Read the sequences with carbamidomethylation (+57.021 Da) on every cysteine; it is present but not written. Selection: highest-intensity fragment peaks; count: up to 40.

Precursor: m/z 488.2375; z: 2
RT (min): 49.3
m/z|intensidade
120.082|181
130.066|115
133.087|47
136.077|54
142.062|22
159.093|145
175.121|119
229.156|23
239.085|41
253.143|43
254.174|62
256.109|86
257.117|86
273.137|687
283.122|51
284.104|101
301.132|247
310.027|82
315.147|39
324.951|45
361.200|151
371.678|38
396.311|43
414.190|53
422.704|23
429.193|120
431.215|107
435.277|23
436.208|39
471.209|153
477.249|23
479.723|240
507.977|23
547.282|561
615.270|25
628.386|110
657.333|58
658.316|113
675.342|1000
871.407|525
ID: NWQWWR
Confidence: near certain
Modified residues: none
Elemental formula: C48H58N14O9
Calculated mass: 974.4511 Da
Cleavages seen: 5 of 5
Precursor neutral mass: 974.460 Da
Residues the ladder does not order: none
Annotation:
159.093: immonium W
175.121: y1+
273.137: a2+
283.122: b2-H2O+
284.104: b2-NH3+
301.132: b2+
315.147: WQ internal
361.200: y2+
422.704: y5-NH3++
429.193: b3+
431.215: y5++
479.723: prec-NH3++
547.282: y3+
615.270: b4+
657.333: y4-H2O+
658.316: y4-NH3+
675.342: y4+

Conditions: Sampled organism(s): Homo sapiens. For digestion, trypsin was used. Dissociation method: HCD.